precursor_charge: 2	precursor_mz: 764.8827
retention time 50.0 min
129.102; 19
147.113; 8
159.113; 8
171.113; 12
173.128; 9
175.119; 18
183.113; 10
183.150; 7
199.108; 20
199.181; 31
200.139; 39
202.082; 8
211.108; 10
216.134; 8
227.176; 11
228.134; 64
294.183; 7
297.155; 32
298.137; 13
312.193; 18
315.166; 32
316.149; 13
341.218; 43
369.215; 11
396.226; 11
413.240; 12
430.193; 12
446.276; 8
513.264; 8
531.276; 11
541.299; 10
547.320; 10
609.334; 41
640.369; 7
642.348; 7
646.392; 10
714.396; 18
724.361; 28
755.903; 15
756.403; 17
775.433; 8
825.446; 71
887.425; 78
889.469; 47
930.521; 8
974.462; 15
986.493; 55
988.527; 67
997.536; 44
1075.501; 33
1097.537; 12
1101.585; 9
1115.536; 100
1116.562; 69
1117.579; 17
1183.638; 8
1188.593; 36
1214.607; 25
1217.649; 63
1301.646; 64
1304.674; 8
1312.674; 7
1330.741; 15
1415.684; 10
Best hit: INSVEVYDGTLYR
Reliability: 90%
Modified residues: none | Monoisotopic mass: 1527.7569 Da | Precursor error: -4.0 ppm | Explained intensity: 43% | Bond coverage: 9 of 12 | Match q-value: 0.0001 | Protein: Inactive tyrosine-protein kinase 7 (Ptk7, Q8BKG3) | Species: Mus musculus | Precursor neutral mass: 1527.751 Da
Fragment ions: 175.12 y1+, 200.14 a2+, 202.08 internal-NS, 211.11 b2-NH3+, 228.13 b2+, 297.16 b3-H2O+, 298.14 b3-NH3+, 315.17 b3+, 316.15 internal-SVE, 396.23 b4-H2O+, 430.19 internal-NSVE, 609.33 y5+, 642.35 b6+, 724.36 y6+, 887.43 y7+, 986.49 y8+, 1115.54 y9+, 1214.61 y10+, 1301.65 y11+, 1415.68 y12+
Likely also present: TPITQVNEVTGTLR, 2+, precursor 764.92. Ions: 199.11 b2+, 312.19 b3+, 413.24 b4+, 541.30 b5+, 547.32 y5+, 640.37 b6+, 646.39 y6+, 775.43 y7+, 889.47 y8+, 1217.65 y11+

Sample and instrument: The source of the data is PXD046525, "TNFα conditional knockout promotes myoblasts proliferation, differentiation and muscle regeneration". The origin of the sample is Mus musculus. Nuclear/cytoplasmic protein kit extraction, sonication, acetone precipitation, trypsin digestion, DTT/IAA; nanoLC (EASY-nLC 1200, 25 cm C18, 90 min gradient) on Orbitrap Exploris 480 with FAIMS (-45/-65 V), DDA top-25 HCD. Experimental condition: material: primary myoblasts; genotype: floxed control (Tnf flox); time: 2 days differentiation; extract: cytoplasmic protein fraction. Protein digestion was performed with trypsin. Instrument = Orbitrap Exploris 480; fragmentation = HCD.